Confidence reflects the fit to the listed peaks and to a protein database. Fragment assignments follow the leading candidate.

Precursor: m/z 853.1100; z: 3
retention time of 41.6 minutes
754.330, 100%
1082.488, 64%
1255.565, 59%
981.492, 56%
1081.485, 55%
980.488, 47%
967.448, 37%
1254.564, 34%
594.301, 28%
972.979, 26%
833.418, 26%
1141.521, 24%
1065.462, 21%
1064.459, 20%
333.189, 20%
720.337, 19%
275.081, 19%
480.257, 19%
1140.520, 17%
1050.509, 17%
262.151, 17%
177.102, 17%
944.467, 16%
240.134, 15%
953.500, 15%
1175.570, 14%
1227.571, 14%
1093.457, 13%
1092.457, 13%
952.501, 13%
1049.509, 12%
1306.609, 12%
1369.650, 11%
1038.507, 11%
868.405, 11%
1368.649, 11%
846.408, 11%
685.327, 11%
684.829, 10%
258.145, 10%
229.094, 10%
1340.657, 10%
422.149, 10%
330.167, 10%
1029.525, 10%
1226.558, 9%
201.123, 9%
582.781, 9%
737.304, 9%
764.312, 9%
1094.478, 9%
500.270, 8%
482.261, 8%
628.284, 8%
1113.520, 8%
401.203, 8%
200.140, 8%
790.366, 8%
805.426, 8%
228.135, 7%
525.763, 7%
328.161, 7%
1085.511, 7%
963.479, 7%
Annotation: 972.979: y19²⁺; 944.467: y18²⁺; 240.134: b3-H2O; 953.500: b19²⁺; 1175.570: y11; 1306.609: y12; 1038.507: y10; 868.405: y8; 846.408: y16²⁺; 258.145: b3; 1029.525: y20²⁺; 500.270: b5; 482.261: b5-H2O
Putative peptide: VASIEIGPVSGQIMHAVSEEGGYVK (0.90)
Modifications: none; Bond coverage: 10 of 24; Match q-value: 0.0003; Neutral mass: 2556.308 Da; Residues whose order the peaks leave open: V1-S3, I4-E5, P8-V9, S10-I13, A16-V17, S18-E19, E20-K25

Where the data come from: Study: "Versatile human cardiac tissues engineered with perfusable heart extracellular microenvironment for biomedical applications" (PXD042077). Sample: Sus scrofa domesticus. Sample conditions: material: decellularized heart extracellular matrix hydrogel. enzyme=trypsin. Peptides were fragmented with HCD and the spectra were recorded on Q Exactive HF.